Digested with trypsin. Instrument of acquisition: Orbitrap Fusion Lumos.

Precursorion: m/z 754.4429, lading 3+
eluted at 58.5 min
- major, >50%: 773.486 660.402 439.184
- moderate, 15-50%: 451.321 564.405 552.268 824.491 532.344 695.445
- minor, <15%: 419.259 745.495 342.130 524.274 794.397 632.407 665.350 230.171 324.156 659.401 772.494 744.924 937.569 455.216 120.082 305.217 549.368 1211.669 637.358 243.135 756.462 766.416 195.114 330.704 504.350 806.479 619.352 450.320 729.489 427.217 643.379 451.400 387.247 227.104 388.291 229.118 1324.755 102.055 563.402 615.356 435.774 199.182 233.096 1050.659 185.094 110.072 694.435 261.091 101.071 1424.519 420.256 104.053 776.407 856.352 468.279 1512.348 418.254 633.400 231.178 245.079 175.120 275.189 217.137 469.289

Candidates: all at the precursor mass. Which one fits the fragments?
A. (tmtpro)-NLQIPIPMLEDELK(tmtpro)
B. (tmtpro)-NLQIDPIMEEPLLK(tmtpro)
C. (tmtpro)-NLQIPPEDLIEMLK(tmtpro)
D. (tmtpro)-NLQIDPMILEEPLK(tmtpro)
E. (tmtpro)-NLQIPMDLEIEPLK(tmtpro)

Answer: C
The b and y ion matches total 7 for A, 7 for B, 14 for C, 7 for D and 7 for E.

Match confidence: confident
Annotated peaks:
451.321  y1
564.405  y2
695.445  y3
824.491  y4
937.569  y5
469.289  y5++
1050.659  y6
744.924  y10++
419.259  b1
532.344  b2
660.402  b3
773.486  b4
1211.669  b8
1324.755  b9
806.479  y4-H2O
643.379  b3-NH3
756.462  b4-NH3
504.350  a2
632.407  a3
745.495  a4
195.114  internal PP
227.104  internal PE
229.118  internal DL
233.096  internal EM-CO
243.135  internal IE
245.079  internal ED
261.091  internal EM
324.156  internal PPE
342.130  internal PED
439.184  internal PPED
455.216  internal PEDL
552.268  internal PPEDL
665.350  internal PPEDLI
101.071  Q immonium
102.055  E immonium
104.053  M immonium
305.217  whole tag